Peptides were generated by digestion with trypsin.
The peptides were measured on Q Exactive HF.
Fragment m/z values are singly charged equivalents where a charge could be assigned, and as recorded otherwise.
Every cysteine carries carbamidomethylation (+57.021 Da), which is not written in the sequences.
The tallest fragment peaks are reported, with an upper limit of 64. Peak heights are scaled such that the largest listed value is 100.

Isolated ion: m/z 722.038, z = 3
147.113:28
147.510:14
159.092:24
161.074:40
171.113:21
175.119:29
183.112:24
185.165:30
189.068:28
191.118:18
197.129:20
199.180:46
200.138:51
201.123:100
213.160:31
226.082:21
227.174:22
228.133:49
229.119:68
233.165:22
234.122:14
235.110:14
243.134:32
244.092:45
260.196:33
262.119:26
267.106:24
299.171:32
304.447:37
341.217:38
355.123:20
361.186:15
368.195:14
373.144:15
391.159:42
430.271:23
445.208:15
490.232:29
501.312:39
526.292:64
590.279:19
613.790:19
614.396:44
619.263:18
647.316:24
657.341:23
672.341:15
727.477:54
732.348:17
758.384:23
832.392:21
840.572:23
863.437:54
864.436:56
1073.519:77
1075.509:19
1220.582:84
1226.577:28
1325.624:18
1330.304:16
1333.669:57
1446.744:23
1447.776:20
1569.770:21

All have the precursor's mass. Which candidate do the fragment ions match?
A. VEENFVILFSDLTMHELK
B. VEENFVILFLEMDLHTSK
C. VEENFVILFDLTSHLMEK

A

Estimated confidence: almost certain, 99%
Fragment matches:
a2	201.123
y10	1220.582
y9	1073.519
b2	229.119
y4	526.292
y11	1333.669
internal ENF	391.159
y2	260.196
y1	147.113
y5	657.341
y12	1446.744
y6	758.384
b5	619.263
internal ENF-H2O	373.144
internal NFV	361.186